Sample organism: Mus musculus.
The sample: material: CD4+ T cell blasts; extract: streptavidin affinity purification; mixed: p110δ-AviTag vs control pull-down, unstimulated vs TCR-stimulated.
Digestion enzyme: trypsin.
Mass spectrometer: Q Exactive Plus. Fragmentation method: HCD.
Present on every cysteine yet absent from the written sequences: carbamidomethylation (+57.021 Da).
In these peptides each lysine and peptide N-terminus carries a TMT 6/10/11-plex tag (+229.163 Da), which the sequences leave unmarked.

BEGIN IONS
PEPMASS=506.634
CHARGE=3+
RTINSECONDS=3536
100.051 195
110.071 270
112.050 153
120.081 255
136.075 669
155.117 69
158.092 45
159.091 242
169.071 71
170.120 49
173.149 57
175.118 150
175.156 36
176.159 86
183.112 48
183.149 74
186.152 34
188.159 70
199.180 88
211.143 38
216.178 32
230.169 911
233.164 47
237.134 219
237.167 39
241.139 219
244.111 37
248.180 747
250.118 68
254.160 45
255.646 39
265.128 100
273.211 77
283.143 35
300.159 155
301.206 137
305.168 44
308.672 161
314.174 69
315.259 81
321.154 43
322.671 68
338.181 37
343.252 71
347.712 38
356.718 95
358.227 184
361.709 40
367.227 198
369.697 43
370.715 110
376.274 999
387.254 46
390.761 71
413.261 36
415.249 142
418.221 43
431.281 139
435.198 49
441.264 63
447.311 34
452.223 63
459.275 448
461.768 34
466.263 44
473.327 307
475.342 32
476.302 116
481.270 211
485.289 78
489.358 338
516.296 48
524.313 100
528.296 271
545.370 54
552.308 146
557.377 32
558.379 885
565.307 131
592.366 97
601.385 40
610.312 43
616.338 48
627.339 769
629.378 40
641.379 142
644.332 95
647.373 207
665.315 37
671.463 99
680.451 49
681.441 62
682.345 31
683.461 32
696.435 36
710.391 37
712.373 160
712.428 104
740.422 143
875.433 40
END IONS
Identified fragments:
| m/z | ion |
|---|---|
| 376.27 | y1+ |
| 473.33 | y2+ |
| 237.17 | y2++ |
| 683.46 | y4+ |
| 390.76 | y5++ |
| 415.25 | b2+ |
| 552.31 | b3+ |
| 369.70 | b4++ |
| 418.22 | b5++ |
| 387.25 | a2+ |
| 524.31 | a3+ |
| 110.07 | imm H |
| 159.09 | imm W |
| 230.17 | whole tag |
Rank 1: GQHWPPLPK
Reliability: probable
Modified residues: only the fixed ones
Elemental formula: C67[13C]8H114N16[15N]2O15
Theoretical neutral mass: 1516.8920 Da
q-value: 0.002
Protein: Histone-lysine N-methyltransferase SETD1B (Setd1b, Q8CFT2)
Protein positions: 822-830
Species: Mus musculus
Neutral mass: 1516.880 Da